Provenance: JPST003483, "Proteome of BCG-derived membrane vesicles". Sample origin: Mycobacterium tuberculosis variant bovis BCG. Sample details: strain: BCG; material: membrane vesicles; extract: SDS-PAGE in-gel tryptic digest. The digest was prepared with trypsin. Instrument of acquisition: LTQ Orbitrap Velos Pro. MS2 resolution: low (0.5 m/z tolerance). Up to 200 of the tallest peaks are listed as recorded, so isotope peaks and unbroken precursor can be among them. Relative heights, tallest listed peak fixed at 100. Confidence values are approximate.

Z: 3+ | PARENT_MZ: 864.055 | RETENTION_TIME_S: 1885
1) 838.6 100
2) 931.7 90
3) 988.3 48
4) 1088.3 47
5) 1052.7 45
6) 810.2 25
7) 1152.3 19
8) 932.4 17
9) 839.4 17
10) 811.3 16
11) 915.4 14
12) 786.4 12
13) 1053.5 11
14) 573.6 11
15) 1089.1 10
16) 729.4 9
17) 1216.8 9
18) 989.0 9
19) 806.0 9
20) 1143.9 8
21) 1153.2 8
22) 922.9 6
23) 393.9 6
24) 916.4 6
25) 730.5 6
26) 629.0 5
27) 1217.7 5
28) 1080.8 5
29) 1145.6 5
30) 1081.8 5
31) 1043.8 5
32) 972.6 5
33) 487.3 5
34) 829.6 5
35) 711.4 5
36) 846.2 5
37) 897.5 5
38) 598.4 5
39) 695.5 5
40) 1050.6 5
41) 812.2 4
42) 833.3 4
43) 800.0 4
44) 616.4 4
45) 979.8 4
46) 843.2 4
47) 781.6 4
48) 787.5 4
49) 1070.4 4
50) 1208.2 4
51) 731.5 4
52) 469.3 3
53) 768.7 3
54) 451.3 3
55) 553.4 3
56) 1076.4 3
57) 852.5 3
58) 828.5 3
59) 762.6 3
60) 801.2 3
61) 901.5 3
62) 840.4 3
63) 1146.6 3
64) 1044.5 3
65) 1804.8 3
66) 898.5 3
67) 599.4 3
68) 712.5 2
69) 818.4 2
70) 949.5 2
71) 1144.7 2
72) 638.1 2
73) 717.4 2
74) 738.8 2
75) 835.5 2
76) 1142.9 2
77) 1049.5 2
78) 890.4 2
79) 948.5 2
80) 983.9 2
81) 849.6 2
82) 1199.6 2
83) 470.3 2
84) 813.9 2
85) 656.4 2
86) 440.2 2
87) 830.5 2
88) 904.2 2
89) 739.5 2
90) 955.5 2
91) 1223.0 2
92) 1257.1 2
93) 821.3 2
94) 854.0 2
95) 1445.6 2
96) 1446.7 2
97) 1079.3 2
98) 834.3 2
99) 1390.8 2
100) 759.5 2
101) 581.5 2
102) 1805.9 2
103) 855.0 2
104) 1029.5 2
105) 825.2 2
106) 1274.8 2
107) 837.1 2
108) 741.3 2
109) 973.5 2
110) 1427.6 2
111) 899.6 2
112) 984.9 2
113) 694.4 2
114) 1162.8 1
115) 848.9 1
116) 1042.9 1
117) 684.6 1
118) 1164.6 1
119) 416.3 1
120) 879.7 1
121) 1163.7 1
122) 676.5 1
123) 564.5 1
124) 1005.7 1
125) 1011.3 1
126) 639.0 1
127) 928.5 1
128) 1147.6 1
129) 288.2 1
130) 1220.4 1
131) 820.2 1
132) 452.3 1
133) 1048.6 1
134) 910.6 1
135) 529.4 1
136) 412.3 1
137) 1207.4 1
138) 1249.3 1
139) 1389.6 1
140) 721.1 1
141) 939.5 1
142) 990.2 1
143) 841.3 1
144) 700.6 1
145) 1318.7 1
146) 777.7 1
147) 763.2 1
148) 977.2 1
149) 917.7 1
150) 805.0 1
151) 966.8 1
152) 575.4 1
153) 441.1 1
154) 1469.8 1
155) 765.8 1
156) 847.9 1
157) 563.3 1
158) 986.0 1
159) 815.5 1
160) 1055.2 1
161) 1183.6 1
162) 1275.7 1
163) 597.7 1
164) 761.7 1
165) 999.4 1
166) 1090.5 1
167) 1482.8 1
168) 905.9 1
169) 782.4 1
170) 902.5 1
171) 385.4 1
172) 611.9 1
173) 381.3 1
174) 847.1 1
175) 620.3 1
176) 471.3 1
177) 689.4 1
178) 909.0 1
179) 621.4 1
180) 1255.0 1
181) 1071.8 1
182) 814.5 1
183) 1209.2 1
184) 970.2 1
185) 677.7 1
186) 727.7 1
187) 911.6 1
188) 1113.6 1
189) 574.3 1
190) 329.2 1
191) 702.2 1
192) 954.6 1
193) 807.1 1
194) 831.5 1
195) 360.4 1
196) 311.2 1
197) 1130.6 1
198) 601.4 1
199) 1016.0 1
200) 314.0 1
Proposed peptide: SAEQAELWGGTADEPFDPNYHQK
Chance of being right: 99%
PTMs: none; Formula: C114H160N30O40; Monoisotopic mass: 2589.1408 Da; Matched intensity: 57%; Bonds covered: 13 of 22; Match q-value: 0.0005; Taxon: Mycobacterium tuberculosis; Observed mass: 2589.143 Da; Residues the ladder does not order: S1-A2, T11-A12, D13-E14, P15-F16, P18-K23
Identified fragments:
- y6, 786.4
- y6++, 393.9
- y7, 901.5
- y7++, 451.3
- y9, 1145.6
- y9++, 573.6
- y11++, 695.5
- y13++, 781.6
- y14++, 810.2
- y15++, 838.6
- y16++, 931.7
- y17++, 988.3
- y18++, 1052.7
- y19++, 1088.3
- y20++, 1152.3
- y21++, 1216.8
- b5, 487.3
- b6, 616.4
- b7, 729.4
- b8, 915.4
- b9, 972.6
- b17, 1804.8
- y20-NH3++, 1143.9
- b5-H2O, 469.3
- b7-H2O, 711.4
- b8-H2O, 897.5
- b7-H2O isotope, 712.5
- b7 isotope, 730.5
- y6 isotope, 787.5
- y7 isotope, 902.5
- b8 isotope, 916.4
- b9 isotope, 973.5
- y9 isotope, 1146.6
- b17 isotope, 1805.9